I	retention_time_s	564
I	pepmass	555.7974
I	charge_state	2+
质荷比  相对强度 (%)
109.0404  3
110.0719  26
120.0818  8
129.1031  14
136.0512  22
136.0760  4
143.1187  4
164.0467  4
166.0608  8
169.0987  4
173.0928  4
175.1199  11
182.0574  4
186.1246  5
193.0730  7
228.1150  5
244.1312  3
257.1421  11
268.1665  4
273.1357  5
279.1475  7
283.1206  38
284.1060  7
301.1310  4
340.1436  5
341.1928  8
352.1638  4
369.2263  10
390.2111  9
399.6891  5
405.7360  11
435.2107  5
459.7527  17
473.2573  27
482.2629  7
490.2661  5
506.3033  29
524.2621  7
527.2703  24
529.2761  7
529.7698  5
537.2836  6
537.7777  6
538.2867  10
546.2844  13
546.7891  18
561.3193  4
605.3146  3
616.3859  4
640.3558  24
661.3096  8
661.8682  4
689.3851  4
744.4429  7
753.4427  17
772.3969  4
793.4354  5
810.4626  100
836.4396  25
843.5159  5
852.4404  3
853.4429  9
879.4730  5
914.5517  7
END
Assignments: immonium H 110.0719 | immonium F 120.0818 | y1 175.1199 | a2 273.1357 | b2-H2O 283.1206 | b2 301.1310 | b3-H2O 340.1436 | y4 390.2111 | y8^2+ 405.7360 | y9-H2O^2+ 473.2573 | y9^2+ 482.2629 | y5 527.2703 | parent-H2O^2+ 546.7891 | y6 640.3558 | y7 753.4427 | y8-NH3 793.4354 | y8 810.4626
Best candidate: FH[Oxidation]GLLHSGAR, fairly high
Formula: C49H75N17O13 | Theoretical neutral mass: 1109.5730 Da | Error: +6.5 ppm | Bonds covered: 7 of 9 | From protein: glycerol-3-phosphate dehydrogenase (DEACI_1301, A0A8S0W2E3) | Organism: Acididesulfobacillus acetoxydans | Neutral mass: 1109.580 Da | Order taken from the database: S7-A9

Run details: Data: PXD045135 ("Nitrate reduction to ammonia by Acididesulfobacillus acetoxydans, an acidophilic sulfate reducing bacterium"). Sample organism: Acididesulfobacillus acetoxydans. Recorded for this sample: strain: DSM 29876; material: cells; medium: anoxic basal medium with glycerol and yeast extract; time: mid-exponential phase; treatment: nitrate as electron acceptor (20 mM nitrate). Peptides were generated by digestion with trypsin. The mass spectrometer used was Orbitrap Exploris 480, with HCD as the fragmentation method.